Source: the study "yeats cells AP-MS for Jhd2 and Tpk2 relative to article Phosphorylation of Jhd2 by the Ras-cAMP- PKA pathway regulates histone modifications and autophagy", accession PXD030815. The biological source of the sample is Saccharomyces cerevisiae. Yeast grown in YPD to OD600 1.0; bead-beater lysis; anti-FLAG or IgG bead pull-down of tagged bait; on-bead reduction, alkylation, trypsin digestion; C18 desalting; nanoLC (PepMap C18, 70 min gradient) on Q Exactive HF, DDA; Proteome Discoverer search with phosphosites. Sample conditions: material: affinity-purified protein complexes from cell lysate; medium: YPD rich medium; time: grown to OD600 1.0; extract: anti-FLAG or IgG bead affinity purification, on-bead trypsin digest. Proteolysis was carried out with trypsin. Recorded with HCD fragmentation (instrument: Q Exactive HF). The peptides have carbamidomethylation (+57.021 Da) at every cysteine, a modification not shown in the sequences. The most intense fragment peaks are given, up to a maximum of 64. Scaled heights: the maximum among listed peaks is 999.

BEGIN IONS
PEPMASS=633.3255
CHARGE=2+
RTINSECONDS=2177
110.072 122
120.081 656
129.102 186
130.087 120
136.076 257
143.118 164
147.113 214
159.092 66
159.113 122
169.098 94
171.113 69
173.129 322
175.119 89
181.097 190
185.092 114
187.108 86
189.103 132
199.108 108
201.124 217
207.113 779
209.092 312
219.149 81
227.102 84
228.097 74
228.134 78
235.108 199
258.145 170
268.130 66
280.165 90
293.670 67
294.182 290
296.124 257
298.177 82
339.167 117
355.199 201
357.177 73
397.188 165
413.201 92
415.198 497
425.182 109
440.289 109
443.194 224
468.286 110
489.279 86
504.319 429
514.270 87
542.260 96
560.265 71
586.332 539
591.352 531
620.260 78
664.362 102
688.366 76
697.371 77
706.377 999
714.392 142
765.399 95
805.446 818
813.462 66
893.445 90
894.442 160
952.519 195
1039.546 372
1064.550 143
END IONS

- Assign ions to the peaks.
  y6 706.377, y7 805.446, internal SF-CO 207.113, F immonium 120.081, y5 591.352, y4 504.319, y9 1039.546, b2-H2O 209.092, y2 294.182, b3-H2O 296.124, b4-H2O 443.194, y1 147.113, internal SF 235.108, y8 952.519, y1-H2O 129.102, y1-NH3 130.087, internal PS 185.092, a2 199.108, b5-H2O 542.260, internal DSPL 413.201, internal SPL-H2O 280.165, b2 227.102, internal SPL 298.177, y6-H2O 688.366

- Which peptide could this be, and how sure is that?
  EPSFVDSPLFK
Match probability: 0.99

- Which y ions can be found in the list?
  y1, y2, y4, y5, y6, y7, y8 and y9.

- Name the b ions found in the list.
  b2.